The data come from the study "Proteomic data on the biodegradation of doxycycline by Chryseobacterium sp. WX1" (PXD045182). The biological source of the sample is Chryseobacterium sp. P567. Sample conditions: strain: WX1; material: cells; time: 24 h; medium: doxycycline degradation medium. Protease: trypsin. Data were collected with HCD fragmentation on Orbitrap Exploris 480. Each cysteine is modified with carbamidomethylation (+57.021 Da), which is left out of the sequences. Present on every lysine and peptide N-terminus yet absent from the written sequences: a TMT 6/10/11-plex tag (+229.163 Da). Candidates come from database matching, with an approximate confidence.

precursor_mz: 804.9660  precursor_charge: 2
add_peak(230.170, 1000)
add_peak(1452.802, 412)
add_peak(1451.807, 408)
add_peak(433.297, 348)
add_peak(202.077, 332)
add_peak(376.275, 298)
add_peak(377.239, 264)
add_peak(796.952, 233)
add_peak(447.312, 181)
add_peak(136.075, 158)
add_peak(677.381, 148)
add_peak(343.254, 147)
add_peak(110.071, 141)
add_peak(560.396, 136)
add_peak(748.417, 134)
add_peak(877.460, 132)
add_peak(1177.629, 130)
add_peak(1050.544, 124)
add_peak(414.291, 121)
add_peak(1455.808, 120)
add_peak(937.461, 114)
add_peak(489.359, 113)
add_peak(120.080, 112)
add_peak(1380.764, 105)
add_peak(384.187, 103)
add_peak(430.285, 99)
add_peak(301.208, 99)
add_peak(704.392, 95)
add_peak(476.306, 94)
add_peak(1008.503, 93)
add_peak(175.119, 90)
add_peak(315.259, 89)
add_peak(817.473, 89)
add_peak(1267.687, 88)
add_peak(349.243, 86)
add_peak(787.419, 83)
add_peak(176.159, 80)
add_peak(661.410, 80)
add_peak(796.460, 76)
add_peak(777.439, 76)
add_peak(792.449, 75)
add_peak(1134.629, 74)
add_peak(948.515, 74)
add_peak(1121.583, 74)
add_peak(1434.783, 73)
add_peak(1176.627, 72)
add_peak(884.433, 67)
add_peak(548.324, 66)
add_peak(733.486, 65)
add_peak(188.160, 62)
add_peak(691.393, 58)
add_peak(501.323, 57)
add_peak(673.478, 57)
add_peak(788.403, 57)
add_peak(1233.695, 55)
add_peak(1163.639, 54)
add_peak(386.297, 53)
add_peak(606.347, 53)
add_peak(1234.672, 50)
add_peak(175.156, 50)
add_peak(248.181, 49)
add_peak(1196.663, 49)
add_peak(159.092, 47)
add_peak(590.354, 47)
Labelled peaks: 230.170 (cleaved tag) | 433.297 (y2) | 376.275 (y1) | 377.239 (b1) | 120.080 (Imm-F) | 704.392 (b4) | 476.306 (b2) | 817.473 (b5) | 349.243 (a1) | 661.410 (y4) | 792.449 (y5) | 948.515 (b6) | 1176.627 (b8) | 548.324 (y3) | 590.354 (b3)
Peptide: FVNNLMLDGK
Conf.: firm
Lower-ranked matches: nothing close
Theoretical neutral mass: 1607.9111 Da
Precursor mass error: +3.9 ppm
Intensity explained: 34%
Bonds covered: 9 of 9
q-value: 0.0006
Order not shown by the fragments: none